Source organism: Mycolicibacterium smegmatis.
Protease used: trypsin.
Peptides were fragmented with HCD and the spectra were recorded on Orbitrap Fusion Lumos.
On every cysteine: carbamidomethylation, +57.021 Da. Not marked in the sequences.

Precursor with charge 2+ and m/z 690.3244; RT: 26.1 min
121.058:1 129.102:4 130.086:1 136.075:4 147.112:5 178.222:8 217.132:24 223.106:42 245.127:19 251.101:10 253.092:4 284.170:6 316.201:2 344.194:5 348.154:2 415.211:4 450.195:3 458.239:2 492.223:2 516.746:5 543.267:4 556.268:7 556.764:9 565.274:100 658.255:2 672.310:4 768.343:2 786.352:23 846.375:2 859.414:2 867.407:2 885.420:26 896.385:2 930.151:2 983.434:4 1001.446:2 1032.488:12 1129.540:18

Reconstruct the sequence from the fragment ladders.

Charge 2+ and m/z 690.3244 put the neutral mass of the precursor at 1378.634 Da.

The y series is read from the C-terminus and starts from water plus a proton (19.018):
y1 147.112: +128.094 = K
y2 284.170: +137.058 = H
y3 415.211: +131.041 = M
y4 543.267: +128.056 = Q
y5 672.310: +129.043 = E
y6 786.352: +114.042 = N
y7 885.420: +99.068 = V
y8 1032.488: +147.068 = F
y9 1129.540: +97.052 = P
Last y ion to MH+: 250.10 = tentatively S + Y, order unknown

b series, reading in from the N-terminus, initial value a proton (1.007):
b2 251.101: +250.094 = tentatively S + Y, order unknown
b3 348.154: +97.053 = P

Result: (250.094 Da)PFVNEQMHK, incomplete where a mass is shown.

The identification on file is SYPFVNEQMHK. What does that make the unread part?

250.094: SY, 250.095 by calculation
The whole peptide comes to 1378.634 Da, against 1378.634 measured.

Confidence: high, 99%
Ion assignments:
y1-H2O: 129.102
y1-NH3: 130.086
Imm-Y: 136.075
y1: 147.112
internal-PF-CO: 217.132
a2: 223.106
internal-PF: 245.127
b2: 251.101
y2: 284.170
internal-PFV: 344.194
b3: 348.154
y3: 415.211
internal-PFVN: 458.239
y8²⁺: 516.746
y4: 543.267
y9-H2O²⁺: 556.268
y9-NH3²⁺: 556.764
y9²⁺: 565.274
y5: 672.310
y6-H2O: 768.343
y6: 786.352
y7-H2O: 867.407
y7: 885.420
y8: 1032.488
y9: 1129.540